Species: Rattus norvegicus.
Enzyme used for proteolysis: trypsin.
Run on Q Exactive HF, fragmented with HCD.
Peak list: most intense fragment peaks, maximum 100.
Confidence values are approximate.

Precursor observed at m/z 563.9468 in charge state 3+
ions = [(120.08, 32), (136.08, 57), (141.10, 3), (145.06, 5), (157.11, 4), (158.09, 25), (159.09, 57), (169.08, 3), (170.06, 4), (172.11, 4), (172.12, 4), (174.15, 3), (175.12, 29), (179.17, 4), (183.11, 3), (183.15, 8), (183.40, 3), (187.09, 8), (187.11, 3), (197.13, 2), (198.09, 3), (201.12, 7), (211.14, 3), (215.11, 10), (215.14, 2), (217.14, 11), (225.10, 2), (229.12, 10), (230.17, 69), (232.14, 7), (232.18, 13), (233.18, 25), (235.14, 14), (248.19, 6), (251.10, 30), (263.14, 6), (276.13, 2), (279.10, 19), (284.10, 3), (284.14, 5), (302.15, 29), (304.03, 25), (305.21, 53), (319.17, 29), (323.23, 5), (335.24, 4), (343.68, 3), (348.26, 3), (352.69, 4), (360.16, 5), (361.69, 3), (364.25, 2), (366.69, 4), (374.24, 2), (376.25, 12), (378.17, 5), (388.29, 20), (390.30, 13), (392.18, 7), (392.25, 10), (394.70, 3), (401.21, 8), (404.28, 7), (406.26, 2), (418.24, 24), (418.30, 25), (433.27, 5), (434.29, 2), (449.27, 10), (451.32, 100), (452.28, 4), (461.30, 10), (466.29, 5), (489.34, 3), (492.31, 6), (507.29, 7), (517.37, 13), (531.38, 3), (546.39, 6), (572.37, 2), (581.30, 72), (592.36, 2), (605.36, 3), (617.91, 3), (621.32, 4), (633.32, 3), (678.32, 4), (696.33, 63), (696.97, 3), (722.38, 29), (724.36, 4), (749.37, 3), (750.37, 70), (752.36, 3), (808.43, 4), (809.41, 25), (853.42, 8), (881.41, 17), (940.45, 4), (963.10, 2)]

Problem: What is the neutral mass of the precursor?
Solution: 1688.819 Da, the result of (m/z minus 1.00728) times 3.

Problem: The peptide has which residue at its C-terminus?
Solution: Arginine, R.

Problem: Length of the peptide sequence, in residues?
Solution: Its length is 12 residues.

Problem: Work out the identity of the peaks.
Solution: 175.12 [y1] | 232.14 [y2] | 319.17 [y3] | 418.24 [y4] | 581.30 [y5] | 696.33 [y6] | 809.41 [y7] | 940.45 [y8] | 392.25 [b1] | 449.27 [b2] | 750.37 [b4] | 881.41 [b5] | 157.11 [y1-H2O] | 158.09 [y1-NH3] | 215.11 [y2-NH3] | 302.15 [y3-NH3] | 401.21 [y4-NH3] | 678.32 [y6-H2O] | 364.25 [a1] | 722.38 [a4] | 853.42 [a5] | 145.06 [int(SG)] | 187.11 [int(VS)] | 201.12 [int(ID-CO)] | 229.12 [int(ID)] | 235.14 [int(YV-CO)] | 251.10 [int(DY-CO)] | 263.14 [int(YV)] | 279.10 [int(DY)] | 360.16 [int(MID)] | 378.17 [int(DYV)] | 392.18 [int(IDY)] | 136.08 [imm Y] | 159.09 [imm W] | 305.21 [whole tag]

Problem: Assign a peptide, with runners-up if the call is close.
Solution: (+304.21)-SGDWMIDYVSGR (near certain, 99%)